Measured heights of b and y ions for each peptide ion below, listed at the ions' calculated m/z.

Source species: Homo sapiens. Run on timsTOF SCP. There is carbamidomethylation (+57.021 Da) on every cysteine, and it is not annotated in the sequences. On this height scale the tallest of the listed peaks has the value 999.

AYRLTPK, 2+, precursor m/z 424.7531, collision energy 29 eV
```text
777.462(394) <y6>
702.393(247) <b6>
614.398(458) <y5>
605.341(510) <b5>
504.293(558) <b4>
391.209(999) <b3>
244.166(789) <y2>
```

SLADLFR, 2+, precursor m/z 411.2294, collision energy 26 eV
```text
734.420(180) <y6>
621.336(999) <y5>
550.298(284) <y4>
435.271(361) <y3>
387.187(322) <b4>
322.187(287) <y2>
```

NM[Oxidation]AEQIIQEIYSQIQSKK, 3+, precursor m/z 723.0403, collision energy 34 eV
```text
1073.493(496) <b9>
981.536(376) <y8>
953.518(683) <y16(2+)>
944.451(623) <b8>
917.999(668) <y15(2+)>
853.478(961) <y14(2+)>
818.473(533) <y7>
816.392(150) <b7>
789.448(616) <y13(2+)>
732.906(503) <y12(2+)>
731.441(579) <y6>
703.308(999) <b6>
676.364(661) <y11(2+)>
603.382(338) <y5>
590.224(406) <b5>
547.814(977) <y9(2+)>
490.298(360) <y4>
462.165(390) <b4>
333.123(706) <b3>
262.086(466) <b2>
```

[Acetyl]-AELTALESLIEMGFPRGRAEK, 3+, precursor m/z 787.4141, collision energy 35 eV
```text
1343.676(186) <b12>
1059.572(559) <y19(2+)>
1003.030(999) <y18(2+)>
952.507(796) <y17(2+)>
916.988(542) <y16(2+)>
860.446(564) <y15(2+)>
795.925(390) <y14(2+)>
770.393(339) <b7>
752.409(288) <y13(2+)>
695.867(260) <y12(2+)>
641.350(395) <b6>
639.325(293) <y11(2+)>
574.803(745) <y10(2+)>
528.266(751) <b5>
509.283(531) <y9(2+)>
480.772(186) <y8(2+)>
457.229(965) <b4>
356.182(593) <b3>
243.098(694) <b2>
```

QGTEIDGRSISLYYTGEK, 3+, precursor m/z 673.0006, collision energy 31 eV
```text
1160.583(233) <y10>
1144.559(140) <b11>
1057.527(241) <b10>
960.467(766) <y8>
944.968(605) <y17(2+)>
935.945(318) <b17(2+)>
916.457(669) <y16(2+)>
873.435(372) <y7>
865.933(250) <y15(2+)>
801.412(563) <y14(2+)>
760.351(457) <y6>
744.870(999) <y13(2+)>
687.357(572) <y12(2+)>
658.846(474) <y11(2+)>
644.289(258) <b6>
629.325(512) <b12(2+)>
597.288(923) <y5>
529.267(618) <b10(2+)>
529.262(267) <b5>
437.221(580) <y7(2+)>
434.225(923) <y4>
416.178(326) <b4>
380.679(529) <y6(2+)>
333.177(423) <y3>
287.135(241) <b3>
```

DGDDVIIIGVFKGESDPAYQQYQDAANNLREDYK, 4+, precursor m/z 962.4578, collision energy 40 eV
```text
1352.118(294) <y23(2+)>
1288.070(208) <y22(2+)>
1151.522(524) <y19(2+)>
1094.009(439) <y18(2+)>
1009.964(452) <y16(2+)>
996.483(50) <b19(2+)>
928.432(316) <y15(2+)>
914.952(565) <b18(2+)>
898.452(226) <b9>
864.403(570) <y14(2+)>
841.430(384) <b8>
830.907(656) <b16(2+)>
823.431(240) <y6>
800.374(393) <y13(2+)>
728.346(348) <b7>
718.842(335) <y12(2+)>
710.347(375) <y5>
615.262(764) <b6>
597.299(194) <y10(2+)>
554.246(212) <y4>
502.178(999) <b5>
403.110(728) <b4>
310.176(588) <y2>
288.083(226) <b3>
```

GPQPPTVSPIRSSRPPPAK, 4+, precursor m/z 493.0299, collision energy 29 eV
```text
795.460(999) <y15(2+)>
752.441(199) <y7>
746.933(543) <y14(2+)>
696.410(730) <y13(2+)>
665.409(514) <y6>
646.875(234) <y12(2+)>
603.359(573) <y11(2+)>
509.308(491) <y5>
498.291(730) <y9(2+)>
412.255(350) <y4>
380.193(391) <b4>
315.203(608) <y3>
283.140(543) <b3>
```

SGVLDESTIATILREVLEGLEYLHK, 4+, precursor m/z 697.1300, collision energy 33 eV
```text
999.075(288) <y17(2+)>
988.510(613) <y8>
973.484(405) <b10>
964.023(417) <b18(2+)>
942.533(999) <y16(2+)>
907.015(693) <y15(2+)>
859.467(159) <y7>
842.959(595) <b16(2+)>
802.446(509) <y6>
793.425(987) <b15(2+)>
689.362(337) <y5>
688.315(294) <b7>
472.240(564) <b5>
357.213(925) <b4>
244.129(454) <b3>
```

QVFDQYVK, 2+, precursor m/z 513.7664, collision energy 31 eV
```text
898.467(613) <y7>
880.420(146) <b7>
799.398(999) <y6>
652.330(182) <y5>
537.303(722) <y4>
490.230(219) <b4>
409.245(744) <y3>
```

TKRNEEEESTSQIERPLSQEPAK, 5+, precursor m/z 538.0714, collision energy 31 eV
```text
1103.496(876) <b9>
1016.464(229) <b8>
909.435(617) <b15(2+)>
887.422(241) <b7>
869.473(323) <y8>
792.423(223) <y14(2+)>
772.420(594) <y7>
758.379(359) <b6>
698.383(494) <y12(2+)>
659.336(511) <y6>
646.292(529) <b11(2+)>
634.354(670) <y11(2+)>
629.337(235) <b5>
602.776(746) <b10(2+)>
577.812(535) <y10(2+)>
572.304(53) <y5>
552.252(646) <b9(2+)>
513.291(523) <y9(2+)>
508.736(940) <b8(2+)>
500.294(311) <b4>
444.245(546) <y4>
444.215(999) <b7(2+)>
315.203(523) <y3>
315.172(911) <b5(2+)>
```

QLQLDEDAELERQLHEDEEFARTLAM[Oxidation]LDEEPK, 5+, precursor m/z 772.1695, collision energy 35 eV
```text
1088.497(813) <y18(2+)>
1019.967(525) <y17(2+)>
877.397(76) <y7>
833.411(779) <y14(2+)>
768.890(195) <y13(2+)>
730.362(703) <y6>
502.251(999) <y4>
370.208(542) <b3>
244.166(525) <y2>
242.150(957) <b2>
```

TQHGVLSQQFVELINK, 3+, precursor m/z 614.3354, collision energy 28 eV
```text
990.562(502) <y8>
979.496(360) <b9>
862.503(426) <y7>
851.437(236) <b8>
806.446(650) <y14(2+)>
723.378(455) <b7>
715.435(863) <y6>
677.841(502) <b12(2+)>
636.346(225) <b6>
616.366(999) <y5>
563.786(698) <b10(2+)>
523.262(615) <b5>
490.251(497) <b9(2+)>
487.324(130) <y4>
426.222(899) <b8(2+)>
424.194(633) <b4>
374.240(420) <y3>
362.193(869) <b7(2+)>
318.677(821) <b6(2+)>
261.156(514) <y2>
```